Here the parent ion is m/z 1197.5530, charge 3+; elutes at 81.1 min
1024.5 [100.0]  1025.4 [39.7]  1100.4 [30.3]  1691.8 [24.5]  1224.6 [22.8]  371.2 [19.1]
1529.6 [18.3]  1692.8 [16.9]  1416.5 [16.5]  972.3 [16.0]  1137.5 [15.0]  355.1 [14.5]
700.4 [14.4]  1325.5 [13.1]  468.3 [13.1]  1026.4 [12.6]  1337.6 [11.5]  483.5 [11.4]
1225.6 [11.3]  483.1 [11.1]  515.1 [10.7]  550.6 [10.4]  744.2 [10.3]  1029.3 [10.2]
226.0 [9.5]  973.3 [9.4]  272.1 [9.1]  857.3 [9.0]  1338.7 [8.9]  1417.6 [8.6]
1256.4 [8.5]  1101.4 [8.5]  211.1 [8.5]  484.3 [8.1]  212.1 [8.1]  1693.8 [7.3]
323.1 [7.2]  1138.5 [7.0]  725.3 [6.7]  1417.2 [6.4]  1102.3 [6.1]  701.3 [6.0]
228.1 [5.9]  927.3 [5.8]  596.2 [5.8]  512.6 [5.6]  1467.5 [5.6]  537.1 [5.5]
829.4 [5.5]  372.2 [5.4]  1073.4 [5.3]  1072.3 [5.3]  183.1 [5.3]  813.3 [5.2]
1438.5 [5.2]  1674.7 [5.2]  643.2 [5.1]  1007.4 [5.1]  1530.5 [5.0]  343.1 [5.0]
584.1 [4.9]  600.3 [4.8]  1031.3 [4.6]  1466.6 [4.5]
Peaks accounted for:
| m/z | ion |
|---|---|
| 272.1 | y2 |
| 643.2 | y5 |
| 700.4 | y6 |
| 813.3 | y7 |
| 927.3 | y8 |
| 1024.5 | y9 |
| 512.6 | y9++ |
| 1137.5 | y10 |
| 1224.6 | y11 |
| 1337.6 | y12 |
| 1466.6 | y13 |
| 1691.8 | y15 |
| 1031.3 | y18++ |
| 323.1 | b2 |
| 483.1 | b3 |
| 584.1 | b4 |
| 744.2 | b5 |
| 857.3 | b6 |
| 972.3 | b7 |
| 1029.3 | b8 |
| 515.1 | b8++ |
| 1100.4 | b9 |
| 550.6 | b9++ |
| 600.3 | b10++ |
| 1256.4 | b11 |
| 1416.5 | b12 |
| 1529.6 | b13 |
| 1007.4 | y9-NH3 |
| 1674.7 | y15-NH3 |
| 829.4 | a6 |
| 1072.3 | a9 |
| 701.3 | y6 iso1 |
| 973.3 | b7 iso1 |
| 1025.4 | y9 iso1 |
| 1101.4 | b9 iso1 |
| 1138.5 | y10 iso1 |
| 1225.6 | y11 iso1 |
| 1338.7 | y12 iso1 |
| 1530.5 | b13 iso1 |
| 1692.8 | y15 iso1 |
Possible sequences: {"[Carbamidomethyl]-HQC[Carbamidomethyl]TC[Carbamidomethyl]IDGAVGC[Carbamidomethyl]IPLC[Carbamidomethyl]PQELSLPNLGC[Carbamidomethyl]PNPR": "35%", "H[Carbamidomethyl]QC[Carbamidomethyl]TC[Carbamidomethyl]IDGAVGC[Carbamidomethyl]IPLC[Carbamidomethyl]PQELSLPNLGC[Carbamidomethyl]PNPR": "35%", "other": "30%"}
Same sequence; the site is what is uncertain.

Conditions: Digestion was done with trypsin. Fragmentation: HCD. Low-resolution MS/MS; allow 0.5 m/z on fragment masses.